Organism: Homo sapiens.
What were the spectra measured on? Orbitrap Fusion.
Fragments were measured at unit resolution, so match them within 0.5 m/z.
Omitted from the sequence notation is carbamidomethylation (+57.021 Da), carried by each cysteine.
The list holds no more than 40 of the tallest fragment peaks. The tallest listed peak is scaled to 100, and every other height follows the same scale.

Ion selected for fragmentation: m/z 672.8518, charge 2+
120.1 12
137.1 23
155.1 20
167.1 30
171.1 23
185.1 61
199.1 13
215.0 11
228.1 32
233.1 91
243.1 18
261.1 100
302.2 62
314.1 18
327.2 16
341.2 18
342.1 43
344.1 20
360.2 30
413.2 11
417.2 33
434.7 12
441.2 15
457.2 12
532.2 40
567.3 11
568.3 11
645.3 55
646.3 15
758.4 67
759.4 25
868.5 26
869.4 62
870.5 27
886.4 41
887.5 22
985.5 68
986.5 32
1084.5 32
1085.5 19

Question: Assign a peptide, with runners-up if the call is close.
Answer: EMVVQLLDDFK[Label:13C(6)15N(2)] (99%)

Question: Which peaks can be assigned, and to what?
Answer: 120.1: immonium F | 137.1: y1-H2O | 155.1: y1 | 233.1: a2 | 243.1: b2-H2O | 261.1: b2 | 302.2: y2 | 314.1: y5-H2O^2 | 342.1: b3-H2O | 360.2: b3 | 417.2: y3 | 434.7: y7-H2O^2 | 441.2: b4-H2O | 532.2: y4 | 645.3: y5 | 646.3: y5 isotope | 758.4: y6 | 759.4: y6 isotope | 868.5: y7-H2O | 869.4: y7-NH3 | 870.5: y7-NH3 isotope | 886.4: y7 | 887.5: y7 isotope | 985.5: y8 | 986.5: y8 isotope | 1084.5: y9 | 1085.5: y9 isotope

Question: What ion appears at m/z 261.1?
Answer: m/z 261.1 is assigned as b2, that is, the first 2 residues (EM), charge 1+.

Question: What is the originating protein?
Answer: SRSF protein kinase 1 (SRPK1, Q96SB4), residues 142 to 152.

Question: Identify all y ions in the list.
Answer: y1, y2, y3, y4, y5, y6, y7, y8 and y9.

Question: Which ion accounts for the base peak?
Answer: At m/z 261.1: b2, corresponding to the first 2 residues (EM), charge 1+.